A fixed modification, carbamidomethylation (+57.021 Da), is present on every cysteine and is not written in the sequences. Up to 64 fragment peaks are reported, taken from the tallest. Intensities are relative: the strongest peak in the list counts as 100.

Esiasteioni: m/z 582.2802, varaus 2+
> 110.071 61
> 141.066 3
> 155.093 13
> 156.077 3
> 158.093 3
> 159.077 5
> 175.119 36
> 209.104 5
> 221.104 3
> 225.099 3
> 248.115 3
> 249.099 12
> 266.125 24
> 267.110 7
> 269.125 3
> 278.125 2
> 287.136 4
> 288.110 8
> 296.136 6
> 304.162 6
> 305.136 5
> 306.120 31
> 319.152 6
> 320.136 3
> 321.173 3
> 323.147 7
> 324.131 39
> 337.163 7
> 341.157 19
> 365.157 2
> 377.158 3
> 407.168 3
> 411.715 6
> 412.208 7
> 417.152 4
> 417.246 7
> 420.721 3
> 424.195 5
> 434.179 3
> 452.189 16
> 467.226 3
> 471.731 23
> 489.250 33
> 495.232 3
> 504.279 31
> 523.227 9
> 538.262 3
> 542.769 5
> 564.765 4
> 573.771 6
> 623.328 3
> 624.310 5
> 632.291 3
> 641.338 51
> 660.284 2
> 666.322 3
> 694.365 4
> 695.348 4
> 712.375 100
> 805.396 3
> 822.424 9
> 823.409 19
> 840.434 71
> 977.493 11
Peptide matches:
1) GQ[Deamidated]HQAHSLER (prob. 99%)
Precursor error: -1.8 ppm | Bond coverage: 8 of 9 | Organism: Homo sapiens | Precursor neutral mass: 1162.546 Da
Fragment assignments:
> 110.071 61 (H immonium)
> 141.066 3 (n/a)
> 155.093 13 (n/a)
> 156.077 3 (n/a)
> 158.093 3 (y1-NH3)
> 159.077 5 (a2)
> 175.119 36 (y1)
> 209.104 5 (internal AH)
> 221.104 3 (n/a)
> 225.099 3 (internal HS)
> 248.115 3 (n/a)
> 249.099 12 (n/a)
> 266.125 24 (internal HQ)
> 267.110 7 (internal Q[Deamidated]H)
> 269.125 3 (n/a)
> 278.125 2 (n/a)
> 287.136 4 (y2-NH3)
> 288.110 8 (n/a)
> 296.136 6 (a3)
> 304.162 6 (y2)
> 305.136 5 (n/a)
> 306.120 31 (b3-H2O)
> 319.152 6 (n/a)
> 320.136 3 (n/a)
> 321.173 3 (y5^2+)
> 323.147 7 (n/a)
> 324.131 39 (b3)
> 337.163 7 (internal HQA)
> 341.157 19 (n/a)
> 365.157 2 (b7-H2O^2+)
> 377.158 3 (n/a)
> 407.168 3 (n/a)
> 411.715 6 (y7-H2O^2+)
> 412.208 7 (y7-NH3^2+)
> 417.152 4 (n/a)
> 417.246 7 (y3)
> 420.721 3 (y7^2+)
> 424.195 5 (a4)
> 434.179 3 (b4-H2O)
> 452.189 16 (b4)
> 467.226 3 (internal HSLE)
> 471.731 23 (n/a)
> 489.250 33 (y8^2+)
> 495.232 3 (a5)
> 504.279 31 (y4)
> 523.227 9 (b5)
> 538.262 3 (n/a)
> 542.769 5 (n/a)
> 564.765 4 (n/a)
> 573.771 6 (p-NH3^2+)
> 623.328 3 (y5-H2O)
> 624.310 5 (y5-NH3)
> 632.291 3 (a6)
> 641.338 51 (y5)
> 660.284 2 (b6)
> 666.322 3 (n/a)
> 694.365 4 (y6-H2O)
> 695.348 4 (y6-NH3)
> 712.375 100 (y6)
> 805.396 3 (n/a)
> 822.424 9 (y7-H2O)
> 823.409 19 (y7-NH3)
> 840.434 71 (y7)
> 977.493 11 (y8)

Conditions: Source organism: Homo sapiens. The proteins were cleaved with trypsin. Fragmentation was done with HCD.